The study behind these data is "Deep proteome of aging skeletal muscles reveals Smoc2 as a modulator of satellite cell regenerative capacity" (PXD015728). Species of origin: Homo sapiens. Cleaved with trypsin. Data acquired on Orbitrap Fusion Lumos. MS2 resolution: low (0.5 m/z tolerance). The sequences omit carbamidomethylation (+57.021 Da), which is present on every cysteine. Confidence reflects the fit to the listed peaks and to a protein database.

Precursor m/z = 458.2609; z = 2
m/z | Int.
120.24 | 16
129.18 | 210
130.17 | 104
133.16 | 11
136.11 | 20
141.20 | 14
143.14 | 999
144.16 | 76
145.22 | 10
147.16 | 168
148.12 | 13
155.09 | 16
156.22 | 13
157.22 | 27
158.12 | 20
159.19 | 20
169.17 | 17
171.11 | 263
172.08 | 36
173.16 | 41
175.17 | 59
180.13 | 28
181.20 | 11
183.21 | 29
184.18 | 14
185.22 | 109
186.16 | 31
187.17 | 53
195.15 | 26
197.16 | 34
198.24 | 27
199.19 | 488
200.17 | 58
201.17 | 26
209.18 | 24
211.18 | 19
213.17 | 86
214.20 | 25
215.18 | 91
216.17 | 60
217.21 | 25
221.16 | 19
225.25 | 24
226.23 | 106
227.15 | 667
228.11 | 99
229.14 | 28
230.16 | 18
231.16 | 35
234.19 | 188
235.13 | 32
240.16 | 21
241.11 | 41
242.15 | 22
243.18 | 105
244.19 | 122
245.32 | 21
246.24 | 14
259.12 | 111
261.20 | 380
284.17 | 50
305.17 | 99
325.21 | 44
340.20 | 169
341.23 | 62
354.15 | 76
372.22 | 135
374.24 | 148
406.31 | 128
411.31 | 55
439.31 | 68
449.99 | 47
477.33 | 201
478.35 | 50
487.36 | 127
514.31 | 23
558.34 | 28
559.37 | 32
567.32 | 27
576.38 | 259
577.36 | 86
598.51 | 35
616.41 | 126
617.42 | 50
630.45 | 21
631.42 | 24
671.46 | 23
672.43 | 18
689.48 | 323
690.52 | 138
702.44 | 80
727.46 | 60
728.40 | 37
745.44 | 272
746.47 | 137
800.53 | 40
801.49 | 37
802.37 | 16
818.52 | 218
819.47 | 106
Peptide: PEIVATASK
Match confidence: 99%
Alternatives: none
Formula: C40H70N10O14 | Precursor error: -0.1 ppm | Explained intensity: 41% | Cleavages seen: 8 of 8 | From protein: Stalled ribosome sensor GCN1 (GCN1, Q92616) | Residues: 1737-1745 | Precursor neutral mass: 914.507 Da | Specificity: one end was not made by the enzyme
Peak identities: 147.16 -> y1; 234.19 -> y2; 305.17 -> y3; 406.31 -> y4; 477.33 -> y5; 576.38 -> y6; 689.48 -> y7; 818.52 -> y8; 227.15 -> b2; 340.20 -> b3; 439.31 -> b4; 129.18 -> y1-H2O; 558.34 -> y6-H2O; 559.37 -> y6-NH3; 671.46 -> y7-H2O; 800.53 -> y8-H2O; 209.18 -> b2-H2O; 199.19 -> a2; 411.31 -> a4; 478.35 -> y5 iso1; 577.36 -> y6 iso1; 690.52 -> y7 iso1; 819.47 -> y8 iso1